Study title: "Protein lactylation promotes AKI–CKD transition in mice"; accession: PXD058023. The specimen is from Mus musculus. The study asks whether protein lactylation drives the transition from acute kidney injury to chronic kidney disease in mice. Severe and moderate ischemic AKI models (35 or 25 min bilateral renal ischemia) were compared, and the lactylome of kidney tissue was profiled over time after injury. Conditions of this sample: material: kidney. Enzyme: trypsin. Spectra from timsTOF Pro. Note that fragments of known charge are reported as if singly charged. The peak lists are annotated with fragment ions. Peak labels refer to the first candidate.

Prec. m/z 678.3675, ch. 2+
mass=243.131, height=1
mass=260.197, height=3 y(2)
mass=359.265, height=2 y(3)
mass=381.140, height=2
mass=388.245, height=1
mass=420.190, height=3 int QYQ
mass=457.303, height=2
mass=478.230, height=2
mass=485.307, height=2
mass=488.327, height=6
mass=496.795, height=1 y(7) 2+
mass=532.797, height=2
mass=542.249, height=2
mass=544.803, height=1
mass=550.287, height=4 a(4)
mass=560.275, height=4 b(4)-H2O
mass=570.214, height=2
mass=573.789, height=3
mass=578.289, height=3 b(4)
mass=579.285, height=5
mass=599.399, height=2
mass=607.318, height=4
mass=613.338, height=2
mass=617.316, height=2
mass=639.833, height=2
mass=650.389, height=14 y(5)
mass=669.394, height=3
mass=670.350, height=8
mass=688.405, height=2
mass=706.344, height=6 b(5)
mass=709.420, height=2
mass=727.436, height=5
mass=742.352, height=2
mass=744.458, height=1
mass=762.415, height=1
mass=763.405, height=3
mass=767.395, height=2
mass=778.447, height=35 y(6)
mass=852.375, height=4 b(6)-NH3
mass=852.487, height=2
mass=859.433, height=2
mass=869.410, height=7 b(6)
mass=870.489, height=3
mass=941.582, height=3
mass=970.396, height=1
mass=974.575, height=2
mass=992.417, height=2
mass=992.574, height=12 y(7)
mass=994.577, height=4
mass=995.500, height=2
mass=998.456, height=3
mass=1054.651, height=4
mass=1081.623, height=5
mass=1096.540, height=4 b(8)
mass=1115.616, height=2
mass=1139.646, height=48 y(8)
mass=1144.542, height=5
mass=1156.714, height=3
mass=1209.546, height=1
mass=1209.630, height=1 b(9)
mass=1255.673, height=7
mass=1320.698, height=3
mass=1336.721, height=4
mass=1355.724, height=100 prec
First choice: TDFK[hydroxyisobutyryl]QYQVLK
Reliability: 0.90
Modified residues: hydroxyisobutyrylation on K4
Formula: C63H98N14O19
Calculated monoisotopic mass: 1354.7133 Da
Precursor mass error: +5.3 ppm
Backbone bonds with an ion: 8 of 9
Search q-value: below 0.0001
Protein's organism: Mus musculus
Order not shown by the fragments: T1-D2